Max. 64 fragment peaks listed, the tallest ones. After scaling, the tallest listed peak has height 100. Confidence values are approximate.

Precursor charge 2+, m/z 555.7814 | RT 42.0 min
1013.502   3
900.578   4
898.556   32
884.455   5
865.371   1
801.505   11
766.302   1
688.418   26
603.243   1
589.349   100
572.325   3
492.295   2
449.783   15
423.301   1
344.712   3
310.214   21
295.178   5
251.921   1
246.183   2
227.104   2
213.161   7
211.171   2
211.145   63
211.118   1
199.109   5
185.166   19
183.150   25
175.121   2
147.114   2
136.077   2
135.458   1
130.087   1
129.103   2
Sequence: PEGDGFYVVK
Confidence: high
Modifications: none; Chemical formula: C52H75N11O16; Theoretical neutral mass: 1109.5393 Da; Matched intensity: 7%; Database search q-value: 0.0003; Source protein: Aldehyde ferredoxin oxidoreductase (C3Y92_00790, A0A4V0YQC8); Position in protein: 110-119; Peptide ends: one end was not made by the enzyme; Stretches of unproven order: G3-F6
What each peak is: y8 884.455, a2 199.109, y9 1013.502, y1 147.114, y1-H2O 129.103, b2 227.104, y2 246.183, immonium Y 136.077, b7 766.302, y1-NH3 130.087, b6 603.243, b8 865.371

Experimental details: Recorded for this sample: material: cells; genotype: wild type; treatment: electron donor: methanol; dose: 20 mM; medium: sulfate basal medium with cobalt and vitamin B12; time: mid-exponential phase. Protease used: trypsin. The instrument in this experiment was Orbitrap Exploris 480; ions were fragmented by HCD.